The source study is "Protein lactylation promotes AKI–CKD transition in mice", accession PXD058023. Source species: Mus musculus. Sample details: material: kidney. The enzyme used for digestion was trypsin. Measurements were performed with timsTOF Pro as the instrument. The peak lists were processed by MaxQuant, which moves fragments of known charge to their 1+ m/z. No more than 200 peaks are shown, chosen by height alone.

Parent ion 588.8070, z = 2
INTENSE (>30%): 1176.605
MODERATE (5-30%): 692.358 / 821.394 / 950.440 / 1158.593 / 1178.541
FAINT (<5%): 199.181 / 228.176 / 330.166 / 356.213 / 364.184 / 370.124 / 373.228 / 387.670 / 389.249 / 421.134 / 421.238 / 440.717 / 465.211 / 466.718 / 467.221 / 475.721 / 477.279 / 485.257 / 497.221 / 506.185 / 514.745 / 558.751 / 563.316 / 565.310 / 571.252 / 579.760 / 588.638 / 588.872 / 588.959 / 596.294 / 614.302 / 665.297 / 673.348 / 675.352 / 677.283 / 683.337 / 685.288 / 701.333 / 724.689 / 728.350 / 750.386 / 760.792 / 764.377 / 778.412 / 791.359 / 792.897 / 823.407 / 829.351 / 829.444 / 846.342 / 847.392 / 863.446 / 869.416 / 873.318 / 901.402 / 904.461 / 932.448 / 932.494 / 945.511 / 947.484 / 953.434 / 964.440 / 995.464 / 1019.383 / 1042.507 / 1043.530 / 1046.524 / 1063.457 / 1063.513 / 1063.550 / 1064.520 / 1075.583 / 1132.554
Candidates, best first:
- LLEEESSK[+86.0368]R | probable
Formula: C49H85N13O20 | Precursor mass error: -3.3 ppm | Explained intensity: 76% | Bonds covered: 7 of 8 | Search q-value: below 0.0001 | Protein: Switch-associated protein 70 (Swap70, Q6A028) | Taxon: Mus musculus
Labelled peaks:
199.181: a2
356.213: b3
389.249: y2
466.718: y7-H2O++
467.221: y7-H2O++ 13C
475.721: y7++
485.257: b4
563.316: y4
596.294: b5-H2O
614.302: b5
692.358: y5
701.333: b6
821.394: y6
950.440: y7
1063.513: y8
1064.520: y8 13C
1176.605: precursor